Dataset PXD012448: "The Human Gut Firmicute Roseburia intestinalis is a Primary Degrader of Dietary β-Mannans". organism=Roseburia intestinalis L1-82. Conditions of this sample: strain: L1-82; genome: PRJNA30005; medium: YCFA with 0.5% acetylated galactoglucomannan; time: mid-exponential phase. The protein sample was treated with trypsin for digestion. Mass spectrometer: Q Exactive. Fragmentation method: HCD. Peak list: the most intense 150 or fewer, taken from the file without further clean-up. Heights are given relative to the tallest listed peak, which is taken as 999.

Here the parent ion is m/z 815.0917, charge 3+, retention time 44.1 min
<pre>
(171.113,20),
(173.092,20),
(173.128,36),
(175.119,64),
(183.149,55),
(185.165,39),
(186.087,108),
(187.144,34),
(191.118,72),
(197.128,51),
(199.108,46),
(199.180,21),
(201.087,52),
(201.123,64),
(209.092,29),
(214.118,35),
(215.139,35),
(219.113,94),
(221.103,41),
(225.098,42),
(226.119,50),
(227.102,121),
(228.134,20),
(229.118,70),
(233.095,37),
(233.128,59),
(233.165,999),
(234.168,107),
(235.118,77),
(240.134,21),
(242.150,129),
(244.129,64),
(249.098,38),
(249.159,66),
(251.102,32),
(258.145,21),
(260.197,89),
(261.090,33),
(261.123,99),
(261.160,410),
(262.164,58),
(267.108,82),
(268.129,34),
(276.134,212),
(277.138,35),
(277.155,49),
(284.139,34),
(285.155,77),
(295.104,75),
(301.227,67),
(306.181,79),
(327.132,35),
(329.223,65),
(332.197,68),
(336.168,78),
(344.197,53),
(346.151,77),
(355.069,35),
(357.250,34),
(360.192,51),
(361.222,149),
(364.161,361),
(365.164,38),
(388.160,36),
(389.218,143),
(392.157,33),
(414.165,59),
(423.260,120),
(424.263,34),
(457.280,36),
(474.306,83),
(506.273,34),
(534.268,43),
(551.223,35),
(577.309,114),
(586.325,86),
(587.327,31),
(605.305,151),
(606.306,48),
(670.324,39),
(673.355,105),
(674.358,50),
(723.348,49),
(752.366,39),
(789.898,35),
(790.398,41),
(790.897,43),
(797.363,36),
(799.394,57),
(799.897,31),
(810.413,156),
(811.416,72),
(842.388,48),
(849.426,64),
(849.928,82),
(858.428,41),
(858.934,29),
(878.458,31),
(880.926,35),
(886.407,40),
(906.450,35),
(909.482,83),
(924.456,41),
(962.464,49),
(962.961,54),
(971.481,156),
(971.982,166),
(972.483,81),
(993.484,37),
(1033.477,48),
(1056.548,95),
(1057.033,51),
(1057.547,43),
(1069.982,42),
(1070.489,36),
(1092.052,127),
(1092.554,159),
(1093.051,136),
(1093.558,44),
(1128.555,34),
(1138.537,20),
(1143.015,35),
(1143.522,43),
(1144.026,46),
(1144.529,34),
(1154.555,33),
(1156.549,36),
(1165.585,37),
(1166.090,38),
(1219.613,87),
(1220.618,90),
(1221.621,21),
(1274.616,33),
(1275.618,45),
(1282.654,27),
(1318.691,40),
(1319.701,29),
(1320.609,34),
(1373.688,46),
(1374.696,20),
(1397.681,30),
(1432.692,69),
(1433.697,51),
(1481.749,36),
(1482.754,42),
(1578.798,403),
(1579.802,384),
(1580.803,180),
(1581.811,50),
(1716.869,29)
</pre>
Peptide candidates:
1. LFAGLPEHPYVYFVHSYYLK (99%)
Modified residues: none | Calculated mass: 2442.2412 Da | Explained intensity: 69% | Measured neutral mass: 2442.253 Da
Ions assigned:
260.197  y2
423.260  y3
586.325  y4
673.355  y5
810.413  y6
909.482  y7
1056.548  y8
1219.613  y9
1318.691  y10
1481.749  y11
1578.798  y12
789.898  y12²⁺
858.428  y13²⁺
971.481  y15²⁺
1092.052  y18²⁺
1165.585  y19²⁺
261.160  b2
332.197  b3
389.218  b4
285.155  y4-NH3²⁺
849.426  y13-H2O²⁺
233.165  a2
361.222  a4
171.113  int. GL
191.118  int. FA-CO
199.108  int. PE-CO
209.092  int. PE-H2O
219.113  int. FA
225.098  int. HS
227.102  int. PE
233.128  int. PY-CO
235.118  int. HP
242.150  int. AGL
249.098  int. EH-H2O
249.159  int. YL-CO
251.102  int. SY
261.123  int. PY
267.108  int. EH
276.134  int. FAG
277.155  int. YL
327.132  int. YY
346.151  int. PEH-H2O
360.192  int. PYV
364.161  int. PEH
388.160  int. HSY
414.165  int. SYY
551.223  int. HSYY
670.324  int. PYVYF
723.348  int. PEHPYV
234.168  a2 isotope
262.164  b2 isotope
277.138  int. FAG isotope
365.164  int. PEH isotope
424.263  y3 isotope
587.327  y4 isotope
674.358  y5 isotope
790.398  y12²⁺ isotope
790.897  y12²⁺ 2nd isotope
811.416  y6 isotope
849.928  y13-H2O²⁺ isotope
858.934  y13²⁺ isotope
971.982  y15²⁺ isotope
972.483  y15²⁺ 2nd isotope
1057.547  y8 isotope
1092.554  y18²⁺ isotope
1093.051  y18²⁺ 2nd isotope
1093.558  y18²⁺ 3rd isotope
1166.090  y19²⁺ isotope
1220.618  y9 isotope
1221.621  y9 2nd isotope
1319.701  y10 isotope
1482.754  y11 isotope
1579.802  y12 isotope
1580.803  y12 2nd isotope
1581.811  y12 3rd isotope